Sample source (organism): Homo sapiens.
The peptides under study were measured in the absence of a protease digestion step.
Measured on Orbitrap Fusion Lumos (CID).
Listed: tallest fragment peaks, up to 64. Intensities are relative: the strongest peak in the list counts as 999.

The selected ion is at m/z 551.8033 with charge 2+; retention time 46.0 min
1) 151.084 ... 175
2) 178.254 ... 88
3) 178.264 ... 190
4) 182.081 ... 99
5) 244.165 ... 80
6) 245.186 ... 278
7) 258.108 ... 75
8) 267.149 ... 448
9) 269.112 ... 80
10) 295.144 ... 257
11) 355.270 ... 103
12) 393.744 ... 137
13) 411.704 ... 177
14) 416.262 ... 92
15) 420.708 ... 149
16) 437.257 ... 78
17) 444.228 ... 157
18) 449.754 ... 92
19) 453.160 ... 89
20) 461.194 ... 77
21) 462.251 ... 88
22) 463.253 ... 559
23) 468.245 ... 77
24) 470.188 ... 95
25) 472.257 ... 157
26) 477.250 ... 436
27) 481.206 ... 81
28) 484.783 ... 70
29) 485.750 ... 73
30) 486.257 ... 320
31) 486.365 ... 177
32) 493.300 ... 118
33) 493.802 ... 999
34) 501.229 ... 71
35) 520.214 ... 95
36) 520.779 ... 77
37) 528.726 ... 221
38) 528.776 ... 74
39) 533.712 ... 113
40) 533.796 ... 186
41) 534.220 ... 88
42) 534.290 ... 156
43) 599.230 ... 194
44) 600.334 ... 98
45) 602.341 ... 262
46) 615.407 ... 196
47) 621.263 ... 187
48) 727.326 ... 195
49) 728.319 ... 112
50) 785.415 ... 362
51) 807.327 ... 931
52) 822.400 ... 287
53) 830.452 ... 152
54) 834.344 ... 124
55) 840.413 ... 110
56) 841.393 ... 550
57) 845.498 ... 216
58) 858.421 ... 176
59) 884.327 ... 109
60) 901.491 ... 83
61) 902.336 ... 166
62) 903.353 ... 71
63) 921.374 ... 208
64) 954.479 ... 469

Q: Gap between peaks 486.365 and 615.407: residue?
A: Here the gap is 129.042, a match for glutamate (E) with its residue mass of 129.043.

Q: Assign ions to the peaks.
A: b7-NH3 (841.393), b8-NH3 (954.479), b8-H2O^2+ (477.250), b8^2+ (486.257), y2 (245.186), y7 (845.498), y5 (615.407), b6-H2O (727.326), b5-H2O (599.230), y4 (486.365), b7 (858.421), b7-H2O^2+ (420.708), b7-H2O (840.413), internal-KIL (355.270), b4-H2O (470.188), b2 (258.108)

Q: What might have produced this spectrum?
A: QETEEKILL
Probability: 99%
Could also be: none

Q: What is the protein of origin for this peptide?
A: SWI/SNF-related matrix-associated actin-dependent regulator of chromatin subfamily A member 2 (SMARCA2, P51531), residues 654 to 662.

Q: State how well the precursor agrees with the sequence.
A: The expected m/z is 551.8032, making the error +0.3 ppm.

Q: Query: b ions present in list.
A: b2, b7 and b8.

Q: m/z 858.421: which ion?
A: The signal at m/z 858.421 is annotated b7: the first 7 residues (QETEEKI), charge 1+.